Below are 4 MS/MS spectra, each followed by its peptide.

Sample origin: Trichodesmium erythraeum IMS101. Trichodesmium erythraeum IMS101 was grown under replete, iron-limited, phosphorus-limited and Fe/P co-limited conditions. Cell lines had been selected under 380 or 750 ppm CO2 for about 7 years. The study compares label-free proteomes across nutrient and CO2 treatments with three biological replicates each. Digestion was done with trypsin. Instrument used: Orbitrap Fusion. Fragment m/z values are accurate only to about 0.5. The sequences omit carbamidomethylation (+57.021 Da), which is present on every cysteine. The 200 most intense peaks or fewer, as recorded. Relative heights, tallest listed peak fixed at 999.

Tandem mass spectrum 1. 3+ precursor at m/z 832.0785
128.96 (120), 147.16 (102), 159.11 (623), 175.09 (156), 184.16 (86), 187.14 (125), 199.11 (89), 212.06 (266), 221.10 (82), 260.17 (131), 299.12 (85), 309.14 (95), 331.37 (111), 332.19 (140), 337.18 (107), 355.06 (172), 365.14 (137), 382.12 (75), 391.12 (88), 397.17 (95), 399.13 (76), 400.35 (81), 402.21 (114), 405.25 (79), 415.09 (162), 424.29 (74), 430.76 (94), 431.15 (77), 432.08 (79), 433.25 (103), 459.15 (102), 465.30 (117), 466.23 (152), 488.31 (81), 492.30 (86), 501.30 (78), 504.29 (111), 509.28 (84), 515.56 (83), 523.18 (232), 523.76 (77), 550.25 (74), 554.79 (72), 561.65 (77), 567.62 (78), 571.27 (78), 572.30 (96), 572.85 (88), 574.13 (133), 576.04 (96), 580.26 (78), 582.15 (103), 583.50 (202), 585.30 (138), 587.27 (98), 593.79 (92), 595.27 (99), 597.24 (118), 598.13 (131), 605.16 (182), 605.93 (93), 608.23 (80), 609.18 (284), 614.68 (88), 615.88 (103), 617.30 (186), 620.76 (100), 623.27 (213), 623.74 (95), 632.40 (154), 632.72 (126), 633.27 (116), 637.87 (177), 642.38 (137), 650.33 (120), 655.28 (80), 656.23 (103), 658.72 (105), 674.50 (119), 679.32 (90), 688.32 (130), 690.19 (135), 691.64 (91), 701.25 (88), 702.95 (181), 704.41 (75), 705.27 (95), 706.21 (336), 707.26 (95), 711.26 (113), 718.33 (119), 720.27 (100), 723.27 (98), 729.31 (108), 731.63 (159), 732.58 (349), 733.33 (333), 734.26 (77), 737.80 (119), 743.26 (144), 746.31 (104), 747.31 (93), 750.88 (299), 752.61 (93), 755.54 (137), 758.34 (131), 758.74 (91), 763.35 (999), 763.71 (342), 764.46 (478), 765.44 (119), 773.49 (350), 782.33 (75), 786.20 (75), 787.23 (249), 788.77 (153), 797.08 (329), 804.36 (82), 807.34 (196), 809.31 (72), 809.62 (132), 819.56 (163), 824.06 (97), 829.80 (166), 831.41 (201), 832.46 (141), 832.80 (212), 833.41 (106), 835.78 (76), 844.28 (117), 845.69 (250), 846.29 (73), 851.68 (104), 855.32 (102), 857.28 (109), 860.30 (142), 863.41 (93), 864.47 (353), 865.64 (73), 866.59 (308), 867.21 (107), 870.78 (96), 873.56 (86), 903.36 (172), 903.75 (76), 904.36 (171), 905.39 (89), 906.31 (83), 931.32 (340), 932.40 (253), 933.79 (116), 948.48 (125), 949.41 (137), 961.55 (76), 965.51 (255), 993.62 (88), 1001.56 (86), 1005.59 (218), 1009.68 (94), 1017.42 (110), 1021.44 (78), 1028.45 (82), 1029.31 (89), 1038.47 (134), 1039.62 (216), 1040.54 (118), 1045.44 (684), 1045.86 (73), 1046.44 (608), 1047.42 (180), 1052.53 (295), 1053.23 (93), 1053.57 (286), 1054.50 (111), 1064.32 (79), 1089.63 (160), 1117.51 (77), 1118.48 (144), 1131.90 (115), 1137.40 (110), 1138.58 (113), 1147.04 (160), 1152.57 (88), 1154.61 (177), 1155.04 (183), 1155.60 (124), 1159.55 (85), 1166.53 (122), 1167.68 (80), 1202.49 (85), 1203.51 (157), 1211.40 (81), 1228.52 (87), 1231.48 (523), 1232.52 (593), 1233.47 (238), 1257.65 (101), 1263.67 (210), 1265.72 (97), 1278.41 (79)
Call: SVPAYREEGGANPNSTTPTYAALK (99%)
Identified fragments: 147.16 y1, 159.11 a2, 187.14 b2, 260.17 y2, 337.18 b4-H2O, 382.12 y7 2+, 402.21 y4, 523.76 b10 2+, 632.40 y12 2+, 763.35 y7, 782.33 y16 2+, 864.47 y8, 865.64 y8 13C, 866.59 b17 2+, 948.48 y9-NH3, 965.51 y9, 1028.45 b10-H2O, 1052.53 y10, 1117.51 b11, 1154.61 y22 2+, 1166.53 y11, 1167.68 y11 13C, 1231.48 b12, 1263.67 y12

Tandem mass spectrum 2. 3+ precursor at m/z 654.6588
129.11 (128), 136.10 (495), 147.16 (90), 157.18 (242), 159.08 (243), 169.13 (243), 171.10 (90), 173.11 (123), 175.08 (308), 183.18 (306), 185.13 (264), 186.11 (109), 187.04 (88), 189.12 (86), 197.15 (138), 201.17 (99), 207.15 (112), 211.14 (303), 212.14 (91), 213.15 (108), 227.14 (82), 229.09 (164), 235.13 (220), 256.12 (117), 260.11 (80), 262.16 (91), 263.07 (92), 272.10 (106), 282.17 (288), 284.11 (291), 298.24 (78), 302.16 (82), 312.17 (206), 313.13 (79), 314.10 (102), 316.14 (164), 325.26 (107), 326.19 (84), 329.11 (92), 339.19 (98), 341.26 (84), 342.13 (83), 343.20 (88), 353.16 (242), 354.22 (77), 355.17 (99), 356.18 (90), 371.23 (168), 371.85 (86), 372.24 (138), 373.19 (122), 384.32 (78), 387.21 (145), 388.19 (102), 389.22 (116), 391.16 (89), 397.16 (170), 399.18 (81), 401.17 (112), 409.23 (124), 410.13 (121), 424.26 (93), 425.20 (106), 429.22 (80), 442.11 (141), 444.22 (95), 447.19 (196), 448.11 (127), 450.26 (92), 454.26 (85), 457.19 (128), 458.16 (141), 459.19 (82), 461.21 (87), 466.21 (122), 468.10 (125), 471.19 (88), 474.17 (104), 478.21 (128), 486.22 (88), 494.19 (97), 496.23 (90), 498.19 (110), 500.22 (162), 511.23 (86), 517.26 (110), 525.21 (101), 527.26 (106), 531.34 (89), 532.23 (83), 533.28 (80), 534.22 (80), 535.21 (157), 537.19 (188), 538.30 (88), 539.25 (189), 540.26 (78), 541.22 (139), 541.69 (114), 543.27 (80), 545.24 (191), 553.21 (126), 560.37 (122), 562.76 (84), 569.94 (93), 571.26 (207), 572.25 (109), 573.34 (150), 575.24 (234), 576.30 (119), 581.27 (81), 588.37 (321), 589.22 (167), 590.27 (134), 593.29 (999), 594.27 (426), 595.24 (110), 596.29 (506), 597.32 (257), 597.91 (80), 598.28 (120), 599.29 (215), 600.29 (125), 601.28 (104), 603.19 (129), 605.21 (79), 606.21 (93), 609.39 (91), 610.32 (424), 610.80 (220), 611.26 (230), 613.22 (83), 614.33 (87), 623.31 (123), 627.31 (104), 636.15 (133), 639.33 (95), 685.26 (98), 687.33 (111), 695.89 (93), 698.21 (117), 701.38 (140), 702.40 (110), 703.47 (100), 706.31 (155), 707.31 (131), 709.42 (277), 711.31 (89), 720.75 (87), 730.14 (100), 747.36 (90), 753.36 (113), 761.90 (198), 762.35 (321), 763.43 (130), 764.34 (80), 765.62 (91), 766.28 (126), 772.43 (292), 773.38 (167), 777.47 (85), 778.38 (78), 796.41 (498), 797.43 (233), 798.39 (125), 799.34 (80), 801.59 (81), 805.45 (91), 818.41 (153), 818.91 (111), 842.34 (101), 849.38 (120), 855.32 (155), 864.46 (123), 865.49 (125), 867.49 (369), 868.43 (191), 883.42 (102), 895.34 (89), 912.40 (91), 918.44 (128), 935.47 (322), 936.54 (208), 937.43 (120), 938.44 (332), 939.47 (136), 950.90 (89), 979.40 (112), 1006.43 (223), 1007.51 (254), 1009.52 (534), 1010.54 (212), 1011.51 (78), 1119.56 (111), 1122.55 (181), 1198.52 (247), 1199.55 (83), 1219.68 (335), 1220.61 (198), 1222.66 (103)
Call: ALWEAINNADSAIPSFDK (99%)
Identified fragments: 147.16 y1, 159.08 imm(W), 185.13 b2, 262.16 y2, 371.23 b3, 409.23 y3, 496.23 y4, 500.22 b4, 543.27 a5, 571.26 b5, 593.29 y5, 594.27 y5 13C, 706.31 y6, 777.47 y7 or b15 2+, 796.41 y15 2+, 864.46 y8, 912.40 b8, 979.40 y9

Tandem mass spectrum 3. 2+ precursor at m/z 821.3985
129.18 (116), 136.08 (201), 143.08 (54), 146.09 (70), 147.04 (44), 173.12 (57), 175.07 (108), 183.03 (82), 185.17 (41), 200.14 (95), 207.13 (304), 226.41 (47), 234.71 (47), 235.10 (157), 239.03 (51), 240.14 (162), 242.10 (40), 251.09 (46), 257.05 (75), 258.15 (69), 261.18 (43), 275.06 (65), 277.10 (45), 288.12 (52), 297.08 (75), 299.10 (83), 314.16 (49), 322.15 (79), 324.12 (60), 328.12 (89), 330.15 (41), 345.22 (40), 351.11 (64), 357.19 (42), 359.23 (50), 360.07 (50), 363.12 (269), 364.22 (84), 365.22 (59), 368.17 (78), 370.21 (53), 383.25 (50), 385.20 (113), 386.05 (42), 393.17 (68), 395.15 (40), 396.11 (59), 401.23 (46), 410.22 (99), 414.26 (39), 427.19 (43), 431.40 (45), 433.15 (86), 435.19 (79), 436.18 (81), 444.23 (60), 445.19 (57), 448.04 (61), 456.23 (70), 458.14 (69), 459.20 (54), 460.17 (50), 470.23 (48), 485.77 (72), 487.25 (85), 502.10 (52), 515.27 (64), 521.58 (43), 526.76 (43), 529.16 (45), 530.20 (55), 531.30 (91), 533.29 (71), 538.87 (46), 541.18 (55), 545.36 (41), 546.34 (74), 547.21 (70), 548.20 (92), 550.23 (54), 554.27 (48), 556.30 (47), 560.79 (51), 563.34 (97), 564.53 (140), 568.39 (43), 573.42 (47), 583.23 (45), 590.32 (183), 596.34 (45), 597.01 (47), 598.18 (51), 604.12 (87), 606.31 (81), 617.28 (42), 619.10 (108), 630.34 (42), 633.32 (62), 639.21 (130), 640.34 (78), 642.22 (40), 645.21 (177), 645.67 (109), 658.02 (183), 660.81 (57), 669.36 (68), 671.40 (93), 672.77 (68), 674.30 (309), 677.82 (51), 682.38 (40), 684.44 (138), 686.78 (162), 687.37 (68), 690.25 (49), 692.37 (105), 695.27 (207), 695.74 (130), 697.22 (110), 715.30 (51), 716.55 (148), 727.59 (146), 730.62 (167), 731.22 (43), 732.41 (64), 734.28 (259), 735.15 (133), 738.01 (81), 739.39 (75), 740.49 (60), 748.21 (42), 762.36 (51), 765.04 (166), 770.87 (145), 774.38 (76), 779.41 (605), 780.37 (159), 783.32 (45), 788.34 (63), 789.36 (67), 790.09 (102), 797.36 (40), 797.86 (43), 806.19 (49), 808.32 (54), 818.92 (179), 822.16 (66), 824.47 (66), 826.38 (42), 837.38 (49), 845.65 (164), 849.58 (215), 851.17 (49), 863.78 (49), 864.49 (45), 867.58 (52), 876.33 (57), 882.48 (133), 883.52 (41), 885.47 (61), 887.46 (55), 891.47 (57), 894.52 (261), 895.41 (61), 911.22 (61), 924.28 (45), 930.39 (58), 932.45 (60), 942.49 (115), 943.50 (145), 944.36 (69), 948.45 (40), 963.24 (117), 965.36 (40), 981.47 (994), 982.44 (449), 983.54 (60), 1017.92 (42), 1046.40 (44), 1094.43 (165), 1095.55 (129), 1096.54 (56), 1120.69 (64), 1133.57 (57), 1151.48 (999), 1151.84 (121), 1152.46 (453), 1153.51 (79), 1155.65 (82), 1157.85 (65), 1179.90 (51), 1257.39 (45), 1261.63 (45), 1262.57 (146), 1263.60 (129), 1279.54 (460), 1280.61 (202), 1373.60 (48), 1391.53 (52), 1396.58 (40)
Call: YAQQGISDSEQFIR (99%)
Identified fragments: 175.07 y1, 207.13 a2, 235.10 b2, 288.12 y2, 345.22 b3-H2O, 363.12 b3, 364.22 b3 13C, 435.19 y3, 530.20 b5-H2O, 548.20 b5, 563.34 y4, 633.32 a6, 674.30 y5-H2O, 692.37 y5, 762.36 y6-NH3, 779.41 y6, 780.37 y6 13C, 894.52 y7, 895.41 y7 13C, 932.45 b9-H2O, 981.47 y8, 982.44 y8 13C, 1094.43 y9, 1095.55 y9 13C, 1133.57 y10-H2O, 1151.48 y10, 1262.57 y11-NH3, 1263.60 y11-NH3 13C, 1279.54 y11, 1280.61 y11 13C

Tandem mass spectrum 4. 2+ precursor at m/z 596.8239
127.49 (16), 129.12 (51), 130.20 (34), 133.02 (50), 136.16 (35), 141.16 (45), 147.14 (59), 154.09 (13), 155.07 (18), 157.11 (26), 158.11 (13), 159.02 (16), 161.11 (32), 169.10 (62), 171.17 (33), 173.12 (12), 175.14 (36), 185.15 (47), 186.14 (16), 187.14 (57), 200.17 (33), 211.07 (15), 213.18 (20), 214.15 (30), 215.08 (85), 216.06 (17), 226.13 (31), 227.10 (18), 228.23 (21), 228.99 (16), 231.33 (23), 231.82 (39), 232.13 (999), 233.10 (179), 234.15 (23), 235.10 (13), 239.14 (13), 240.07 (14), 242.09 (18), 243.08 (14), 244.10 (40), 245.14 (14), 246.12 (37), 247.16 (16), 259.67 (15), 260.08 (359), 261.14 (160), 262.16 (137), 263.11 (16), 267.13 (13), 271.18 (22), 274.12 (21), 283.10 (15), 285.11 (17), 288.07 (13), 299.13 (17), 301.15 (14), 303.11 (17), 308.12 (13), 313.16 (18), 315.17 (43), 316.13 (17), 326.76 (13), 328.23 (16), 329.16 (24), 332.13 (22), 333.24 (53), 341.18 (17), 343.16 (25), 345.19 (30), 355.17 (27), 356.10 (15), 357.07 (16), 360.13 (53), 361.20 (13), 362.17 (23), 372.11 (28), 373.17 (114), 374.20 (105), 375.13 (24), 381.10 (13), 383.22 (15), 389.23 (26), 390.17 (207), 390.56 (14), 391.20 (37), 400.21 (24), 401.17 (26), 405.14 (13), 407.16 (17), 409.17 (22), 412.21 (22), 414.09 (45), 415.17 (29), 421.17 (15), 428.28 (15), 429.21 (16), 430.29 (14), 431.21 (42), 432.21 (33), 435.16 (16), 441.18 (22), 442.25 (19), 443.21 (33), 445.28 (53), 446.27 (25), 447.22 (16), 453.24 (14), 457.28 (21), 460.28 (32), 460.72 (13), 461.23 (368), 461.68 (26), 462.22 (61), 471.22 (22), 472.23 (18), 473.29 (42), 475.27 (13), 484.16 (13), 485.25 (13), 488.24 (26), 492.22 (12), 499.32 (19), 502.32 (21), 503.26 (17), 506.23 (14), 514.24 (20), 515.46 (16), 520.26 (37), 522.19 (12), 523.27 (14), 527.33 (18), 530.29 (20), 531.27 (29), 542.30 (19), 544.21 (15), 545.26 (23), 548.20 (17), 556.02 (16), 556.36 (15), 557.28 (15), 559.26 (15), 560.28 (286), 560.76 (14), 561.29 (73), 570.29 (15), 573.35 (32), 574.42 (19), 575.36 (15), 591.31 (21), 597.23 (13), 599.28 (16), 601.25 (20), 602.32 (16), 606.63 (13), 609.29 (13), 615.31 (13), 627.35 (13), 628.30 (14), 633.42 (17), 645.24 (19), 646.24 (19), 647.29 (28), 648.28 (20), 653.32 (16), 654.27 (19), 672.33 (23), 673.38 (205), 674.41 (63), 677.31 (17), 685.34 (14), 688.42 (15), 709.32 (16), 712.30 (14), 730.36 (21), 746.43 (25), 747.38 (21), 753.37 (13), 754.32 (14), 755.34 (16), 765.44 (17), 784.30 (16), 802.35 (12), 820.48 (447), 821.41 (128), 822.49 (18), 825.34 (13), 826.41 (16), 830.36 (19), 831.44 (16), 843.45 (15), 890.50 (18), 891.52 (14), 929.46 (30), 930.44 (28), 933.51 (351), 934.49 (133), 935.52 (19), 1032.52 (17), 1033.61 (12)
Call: CVIFLVAGADK (99%)
Identified fragments: 129.12 y1-H2O, 133.02 a1, 147.14 y1, 232.13 a2, 244.10 y2-H2O, 260.08 b2, 262.16 y2, 315.17 y3-H2O, 333.24 y3, 345.19 a3, 355.17 b3-H2O, 373.17 b3, 390.17 y4, 443.21 y5-H2O, 461.23 y5, 502.32 b4-H2O, 520.26 b4, 560.28 y6, 673.38 y7, 674.41 y7 13C, 820.48 y8, 821.41 y8 13C, 933.51 y9, 934.49 y9 13C